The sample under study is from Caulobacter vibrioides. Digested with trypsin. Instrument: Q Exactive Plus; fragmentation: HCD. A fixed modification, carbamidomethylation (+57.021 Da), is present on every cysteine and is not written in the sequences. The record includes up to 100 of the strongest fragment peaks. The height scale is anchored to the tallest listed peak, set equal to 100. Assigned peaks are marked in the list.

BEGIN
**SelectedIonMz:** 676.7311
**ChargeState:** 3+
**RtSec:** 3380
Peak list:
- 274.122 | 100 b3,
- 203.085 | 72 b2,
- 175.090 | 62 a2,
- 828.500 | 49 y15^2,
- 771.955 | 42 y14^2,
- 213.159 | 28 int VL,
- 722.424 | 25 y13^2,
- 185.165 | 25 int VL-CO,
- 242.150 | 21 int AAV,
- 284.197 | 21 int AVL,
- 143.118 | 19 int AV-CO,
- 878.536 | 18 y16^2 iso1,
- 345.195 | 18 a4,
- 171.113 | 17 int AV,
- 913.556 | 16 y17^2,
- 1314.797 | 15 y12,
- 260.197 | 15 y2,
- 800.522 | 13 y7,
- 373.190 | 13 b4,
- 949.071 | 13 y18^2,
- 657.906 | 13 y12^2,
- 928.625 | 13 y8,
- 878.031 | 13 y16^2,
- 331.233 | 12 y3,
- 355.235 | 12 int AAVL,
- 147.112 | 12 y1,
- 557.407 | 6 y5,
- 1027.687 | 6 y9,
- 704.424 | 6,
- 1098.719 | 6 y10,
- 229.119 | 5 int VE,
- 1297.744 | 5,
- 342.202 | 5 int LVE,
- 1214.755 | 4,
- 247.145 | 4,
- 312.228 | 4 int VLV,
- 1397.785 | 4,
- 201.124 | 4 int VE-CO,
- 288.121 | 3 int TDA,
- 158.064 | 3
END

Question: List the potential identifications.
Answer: MAAVLVETDAVKKDLLALK (confident, 99%)

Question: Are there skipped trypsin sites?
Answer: The missed-cleavage count is 2, with no cut after K12 and K13.

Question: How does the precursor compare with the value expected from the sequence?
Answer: With a calculated m/z of 676.7306, the error comes to +0.7 ppm.

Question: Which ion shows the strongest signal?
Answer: For m/z 274.122, the assignment is b3: the first 3 residues (MAA), charge 1+.